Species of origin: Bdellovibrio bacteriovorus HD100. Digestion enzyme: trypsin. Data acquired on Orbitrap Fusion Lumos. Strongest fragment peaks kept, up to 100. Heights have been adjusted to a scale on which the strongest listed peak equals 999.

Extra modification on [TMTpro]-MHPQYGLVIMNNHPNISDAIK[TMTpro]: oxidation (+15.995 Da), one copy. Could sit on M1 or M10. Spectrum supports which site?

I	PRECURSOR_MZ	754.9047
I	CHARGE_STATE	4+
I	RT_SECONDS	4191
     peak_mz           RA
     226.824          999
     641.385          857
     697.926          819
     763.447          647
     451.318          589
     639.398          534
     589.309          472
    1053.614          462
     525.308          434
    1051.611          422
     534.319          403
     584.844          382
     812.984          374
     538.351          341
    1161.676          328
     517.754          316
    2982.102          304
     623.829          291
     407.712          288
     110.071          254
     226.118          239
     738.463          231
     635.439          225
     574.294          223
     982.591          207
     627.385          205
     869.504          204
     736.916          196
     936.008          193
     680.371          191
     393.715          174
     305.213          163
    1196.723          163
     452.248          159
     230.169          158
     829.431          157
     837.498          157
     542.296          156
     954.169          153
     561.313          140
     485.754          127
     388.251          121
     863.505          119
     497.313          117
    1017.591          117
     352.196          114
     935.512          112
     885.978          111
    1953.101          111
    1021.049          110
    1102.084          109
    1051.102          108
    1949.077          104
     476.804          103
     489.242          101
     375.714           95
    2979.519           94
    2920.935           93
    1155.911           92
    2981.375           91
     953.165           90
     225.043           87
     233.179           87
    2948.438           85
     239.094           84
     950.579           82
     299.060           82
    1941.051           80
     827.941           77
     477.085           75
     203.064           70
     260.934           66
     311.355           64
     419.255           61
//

Localization to M1 is in line with b6++ at 517.754, b2 at 589.309 and b8++ at 623.829; localization to M10 is not. Result: site M1, [TMTpro]-M[Oxidation]HPQYGLVIMNNHPNISDAIK[TMTpro].

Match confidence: confident
Peak identities: 451.318 -> y1, 589.309 -> b2, 525.308 -> b2-CH4SO, 1161.676 -> y8, 517.754 -> b6++, 623.829 -> b8++, 407.712 -> b4++, 110.071 -> imm H, 635.439 -> y3, 574.294 -> b7++, 936.008 -> y14++ isotope, 680.371 -> b9++, 305.213 -> whole tag, 452.248 -> b1, 829.431 -> y12++, 837.498 -> y5, 561.313 -> a2, 935.512 -> y14++, 885.978 -> y13++, 1102.084 -> y17++, 489.242 -> b5++, 950.579 -> y6, 419.255 -> y5++
Likely interfering peptide: [TMTpro]-NTK[TMTpro]DTILMVTSK[TMTpro] [z=3] - 538.351 -> y2, 639.398 -> y3, 738.463 -> y4, 869.504 -> y5, 982.591 -> y6, 1196.723 -> y8